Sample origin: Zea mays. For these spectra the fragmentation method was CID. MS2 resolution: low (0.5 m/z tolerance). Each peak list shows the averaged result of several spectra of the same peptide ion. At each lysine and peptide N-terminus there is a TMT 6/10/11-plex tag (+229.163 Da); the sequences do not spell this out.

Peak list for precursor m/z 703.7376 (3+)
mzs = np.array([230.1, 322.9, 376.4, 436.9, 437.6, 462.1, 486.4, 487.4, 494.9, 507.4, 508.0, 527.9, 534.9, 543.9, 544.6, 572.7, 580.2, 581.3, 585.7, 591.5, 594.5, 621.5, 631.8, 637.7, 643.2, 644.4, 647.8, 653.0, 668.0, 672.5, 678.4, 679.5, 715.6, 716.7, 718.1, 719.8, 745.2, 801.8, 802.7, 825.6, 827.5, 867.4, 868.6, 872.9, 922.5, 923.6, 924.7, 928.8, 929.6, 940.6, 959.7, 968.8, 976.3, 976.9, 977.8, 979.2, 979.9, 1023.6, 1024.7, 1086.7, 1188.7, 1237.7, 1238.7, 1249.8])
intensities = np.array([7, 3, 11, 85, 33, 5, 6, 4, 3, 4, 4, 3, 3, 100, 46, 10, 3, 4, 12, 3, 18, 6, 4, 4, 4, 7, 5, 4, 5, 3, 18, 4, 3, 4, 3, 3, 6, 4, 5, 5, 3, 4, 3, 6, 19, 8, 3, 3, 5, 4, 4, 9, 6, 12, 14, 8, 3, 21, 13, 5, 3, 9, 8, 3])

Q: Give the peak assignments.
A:
376.4 y_1 +K
507.4 y_2 +M
621.5 y_3 +N
678.4 y_4 +G
825.6 y_5 +F
922.5 y_6 +P
1023.6 y_7 +T
1237.7 y_9 +VD
644.4 b_2 +GK
322.9 b_2 2+
436.9 b_4 2+ +ID
486.4 b_5 2+ +V
1086.7 b_6 +D
543.9 b_6 2+
594.5 b_7 2+ +T
716.7 b_9 2+ +PF
745.2 b_10 2+ +G
585.7 b_7-H2O 2+
679.5 y_4 13C
923.6 y_6 13C
1024.7 y_7 13C
1238.7 y_9 13C

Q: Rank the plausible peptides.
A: GKIDVDTPFGNMK, near certain

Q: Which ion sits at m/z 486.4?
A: The m/z 486.4 peak is b_5 2+, meaning the first 5 residues (GKIDV), charge 2+.

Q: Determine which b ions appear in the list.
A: b2, b4, b5, b6, b7, b9 and b10.

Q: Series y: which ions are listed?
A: y1, y2, y3, y4, y5, y6, y7 and y9.